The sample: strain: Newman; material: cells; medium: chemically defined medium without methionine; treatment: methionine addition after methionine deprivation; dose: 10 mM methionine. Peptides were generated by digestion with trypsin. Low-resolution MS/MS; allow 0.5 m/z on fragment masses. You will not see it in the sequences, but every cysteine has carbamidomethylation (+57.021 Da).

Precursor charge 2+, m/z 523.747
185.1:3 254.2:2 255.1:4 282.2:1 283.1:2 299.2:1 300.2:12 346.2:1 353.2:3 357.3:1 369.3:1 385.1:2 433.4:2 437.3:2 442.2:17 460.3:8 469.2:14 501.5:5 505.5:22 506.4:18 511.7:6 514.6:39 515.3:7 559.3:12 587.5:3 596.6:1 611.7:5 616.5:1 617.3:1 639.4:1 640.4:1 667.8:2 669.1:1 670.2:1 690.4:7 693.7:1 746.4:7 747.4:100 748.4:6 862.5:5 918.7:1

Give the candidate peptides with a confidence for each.
YK(+8)GMVCDR(+10) [99%]

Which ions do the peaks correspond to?
y1 (185.1); y2 or b2 (300.2); y3-H2O or y7++ (442.2); y3 (460.3); precursor-H2O++ (514.6); y4 (559.3); b5 (587.5); y5 (690.4); y6 (747.4); y6 M+1 (748.4); b7 (862.5)

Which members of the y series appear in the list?
y1, y3, y4, y5 and y6.

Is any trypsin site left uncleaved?
No missed cleavages.

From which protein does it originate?
DNA-directed RNA polymerase subunit beta' (rpoC, P0C1T4), residues 70 to 77 (other genes whose proteins hold it: 2).

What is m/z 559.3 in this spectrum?
m/z 559.3 is identified as y4, representing the last 4 residues (VCDR), charge 1+.